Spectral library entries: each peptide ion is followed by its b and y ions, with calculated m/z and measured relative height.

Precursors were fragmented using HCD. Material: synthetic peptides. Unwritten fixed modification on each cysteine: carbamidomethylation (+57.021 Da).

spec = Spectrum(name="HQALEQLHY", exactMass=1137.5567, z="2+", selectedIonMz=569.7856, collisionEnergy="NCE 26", mz=[479.249, 873.446, 820.431, 266.125, 319.140, 1001.505, 707.347, 802.409, 689.325, 579.289, 337.162, 560.283, 432.224, 450.246, 501.256, 182.081, 354.177, 401.708, 957.490, 410.719], height=[1000, 880, 876, 744, 679, 352, 266, 213, 140, 116, 111, 105, 103, 99, 97, 29, 27, 26, 23, 21], annotation=["b8++", "y7", "b7", "b2", "y2", "y8", "b6", "y6", "y5", "b5", "b3", "y4", "y3", "b4", "y8++", "y1", "b6++", "y6++", "b8", "b7++"])

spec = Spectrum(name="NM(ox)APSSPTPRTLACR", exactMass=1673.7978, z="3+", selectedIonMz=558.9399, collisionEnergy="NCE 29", mz=[671.848, 707.367, 262.086, 623.322, 333.123, 536.290, 579.806, 519.271, 175.119, 260.139], height=[1000, 514, 208, 72, 65, 47, 27, 16, 10, 7], annotation=["y12++", "y13++", "b2", "y11++", "b3", "y9++", "y10++", "y4", "y1", "y4++"])

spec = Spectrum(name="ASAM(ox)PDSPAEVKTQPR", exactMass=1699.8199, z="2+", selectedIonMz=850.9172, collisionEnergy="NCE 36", mz=[1324.686, 1025.574, 1112.606, 662.846, 230.114, 272.172, 728.441, 928.521, 501.278, 513.291], height=[1000, 806, 690, 340, 187, 160, 151, 150, 122, 118], annotation=["y12", "y9", "y10", "y12++", "b3", "y2", "y6", "y8", "y4", "y9++"])

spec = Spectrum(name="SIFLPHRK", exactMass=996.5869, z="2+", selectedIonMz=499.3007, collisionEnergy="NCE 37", mz=[537.326, 201.123, 797.478, 348.192, 348.197, 650.410, 269.166, 440.273, 303.214, 325.708, 147.113, 399.243, 455.785, 461.276, 695.388, 851.489], height=[1000, 463, 429, 195, 195, 193, 187, 71, 56, 27, 27, 19, 5, 4, 2, 2], annotation=["y4", "b2", "y6", "b3", "b6++", "y5", "y4++", "y3", "y2", "y5++", "y1", "y6++", "y7++", "b4", "b6", "b7"])

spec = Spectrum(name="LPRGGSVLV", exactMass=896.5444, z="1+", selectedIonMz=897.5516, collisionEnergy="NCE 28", mz=[687.415, 367.245, 780.473, 667.389], height=[1000, 664, 602, 239], annotation=["y7", "b3", "b8", "b7"])

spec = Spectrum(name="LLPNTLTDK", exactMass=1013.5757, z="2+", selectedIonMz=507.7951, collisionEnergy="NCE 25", mz=[394.711, 788.415, 227.175, 451.253, 691.362, 577.319, 901.499, 363.187, 147.113, 476.271], height=[1000, 709, 185, 30, 24, 21, 10, 9, 7, 4], annotation=["y7++", "y7", "b2", "y8++", "y6", "y5", "y8", "y3", "y1", "y4"])